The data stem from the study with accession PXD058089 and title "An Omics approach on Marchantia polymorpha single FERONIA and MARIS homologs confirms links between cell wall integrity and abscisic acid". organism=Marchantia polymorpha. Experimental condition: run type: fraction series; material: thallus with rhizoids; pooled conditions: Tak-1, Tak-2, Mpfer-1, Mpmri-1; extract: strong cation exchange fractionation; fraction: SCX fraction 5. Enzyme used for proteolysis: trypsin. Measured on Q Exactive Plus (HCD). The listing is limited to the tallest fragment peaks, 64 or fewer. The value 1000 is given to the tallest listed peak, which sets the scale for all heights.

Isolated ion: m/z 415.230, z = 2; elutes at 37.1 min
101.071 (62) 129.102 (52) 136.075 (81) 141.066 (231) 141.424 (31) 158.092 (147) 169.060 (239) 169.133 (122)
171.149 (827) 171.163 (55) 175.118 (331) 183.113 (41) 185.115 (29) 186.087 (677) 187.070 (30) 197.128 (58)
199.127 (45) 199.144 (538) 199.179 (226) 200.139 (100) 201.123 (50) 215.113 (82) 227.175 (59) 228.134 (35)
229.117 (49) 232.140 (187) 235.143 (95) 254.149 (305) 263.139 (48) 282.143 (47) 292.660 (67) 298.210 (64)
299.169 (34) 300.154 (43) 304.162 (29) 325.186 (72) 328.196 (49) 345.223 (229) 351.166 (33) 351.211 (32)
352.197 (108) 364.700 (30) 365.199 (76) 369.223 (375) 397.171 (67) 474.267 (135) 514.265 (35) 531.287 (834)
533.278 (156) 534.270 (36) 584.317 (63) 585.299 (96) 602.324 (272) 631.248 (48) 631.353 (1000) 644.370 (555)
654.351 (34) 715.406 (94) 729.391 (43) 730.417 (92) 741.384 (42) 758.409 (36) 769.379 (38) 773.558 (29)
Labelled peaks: {"y1 +R": 175.118, "y2 +G": 232.140, "y3 +L": 345.223, "y5 +DA": 531.287, "y6 +L": 644.370, "y7 +N": 758.409, "b2 +AN": 186.087, "b3 +L": 299.169, "y2-NH3": 215.113, "y3-NH3": 328.196, "y5-NH3": 514.265, "y7-NH3": 741.384, "b2-NH3": 169.060, "b3-NH3": 282.143, "b4-NH3": 397.171, "a2": 158.092, "LDA internal": 300.154}
Likeliest peptide: ANLDALGR [0.99]
Mods: none | Calculated monoisotopic mass: 828.4454 Da | Share of listed intensity explained: 37% | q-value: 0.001 | Source protein: aldehyde dehydrogenase (NAD(+)) (AXG93_2782s1170, A0A176WSL2) | Protein positions: 95-102 | Taxon: Marchantia polymorpha | Precursor neutral mass: 828.445 Da | Order taken from the database: D4-A5
Probably mixed in: VVVYPPR [z=2] - b2 199.144, b3 298.210, y3 369.223, y5 631.353, y6 730.417